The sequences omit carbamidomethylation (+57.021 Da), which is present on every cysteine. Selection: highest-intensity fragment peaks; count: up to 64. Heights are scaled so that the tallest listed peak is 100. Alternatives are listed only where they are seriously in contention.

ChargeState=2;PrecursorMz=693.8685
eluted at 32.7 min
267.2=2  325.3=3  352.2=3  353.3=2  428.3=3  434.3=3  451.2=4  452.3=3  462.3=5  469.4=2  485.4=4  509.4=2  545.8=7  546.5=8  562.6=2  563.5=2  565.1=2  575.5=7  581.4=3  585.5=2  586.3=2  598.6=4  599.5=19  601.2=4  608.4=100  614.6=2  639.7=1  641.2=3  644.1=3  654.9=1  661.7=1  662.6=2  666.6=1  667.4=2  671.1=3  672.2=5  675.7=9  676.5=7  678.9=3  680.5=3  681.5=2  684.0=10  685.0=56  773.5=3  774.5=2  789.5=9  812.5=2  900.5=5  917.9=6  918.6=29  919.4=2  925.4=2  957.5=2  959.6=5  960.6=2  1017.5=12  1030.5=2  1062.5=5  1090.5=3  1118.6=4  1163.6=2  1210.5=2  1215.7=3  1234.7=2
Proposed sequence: GNPTVEVDLHTAK[+6.0201], near certain, 99%
PTMs: a heavy SILAC label on K13
Elemental formula: C53[13C]6H97N17O21
Precursor mass error: -1.6 ppm
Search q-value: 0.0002
Observed mass: 1385.722 Da
Explained peaks:
267.2=2 [none]  325.3=3 [y3]  352.2=3 [b4-H2O]  353.3=2 [none]  428.3=3 [none]  434.3=3 [none]  451.2=4 [b5-H2O]  452.3=3 [none]  462.3=5 [y4]  469.4=2 [b5]  485.4=4 [none]  509.4=2 [y9²⁺]  545.8=7 [none]  546.5=8 [none]  562.6=2 [none]  563.5=2 [none]  565.1=2 [none]  575.5=7 [y5]  581.4=3 [b6-NH3]  585.5=2 [none]  586.3=2 [none]  598.6=4 [none]  599.5=19 [y11-H2O²⁺]  601.2=4 [none]  608.4=100 [y11²⁺]  614.6=2 [none]  639.7=1 [none]  641.2=3 [none]  644.1=3 [none]  654.9=1 [none]  661.7=1 [none]  662.6=2 [none]  666.6=1 [none]  667.4=2 [none]  671.1=3 [none]  672.2=5 [none]  675.7=9 [none]  676.5=7 [none]  678.9=3 [none]  680.5=3 [none]  681.5=2 [none]  684.0=10 [none]  685.0=56 [parent-H2O²⁺]  773.5=3 [none]  774.5=2 [none]  789.5=9 [y7]  812.5=2 [none]  900.5=5 [y8-H2O]  917.9=6 [none]  918.6=29 [y8]  919.4=2 [y8 13C]  925.4=2 [none]  957.5=2 [none]  959.6=5 [none]  960.6=2 [none]  1017.5=12 [y9]  1030.5=2 [none]  1062.5=5 [b10]  1090.5=3 [none]  1118.6=4 [y10]  1163.6=2 [b11]  1210.5=2 [none]  1215.7=3 [y11]  1234.7=2 [b12]

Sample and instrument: The sample comes from Mus musculus. TtT/GF cells SILAC-labelled (light Arg/Lys vs 13C6 Arg/Lys); vehicle (light) mixed with TGFβ or SB431542 (heavy) samples; proteins fractionated into about 24 fractions; LC-MS/MS on LTQ Orbitrap. Conditions of this sample: strain: TtT/GF; material: cultured cells; silac mix: vehicle (light) and SB431542 TGFβ receptor I inhibitor (heavy); fraction: fraction 24. Enzyme used for proteolysis: trypsin. These spectra were measured on LTQ Orbitrap. Expect fragment mass errors of up to 0.5 m/z.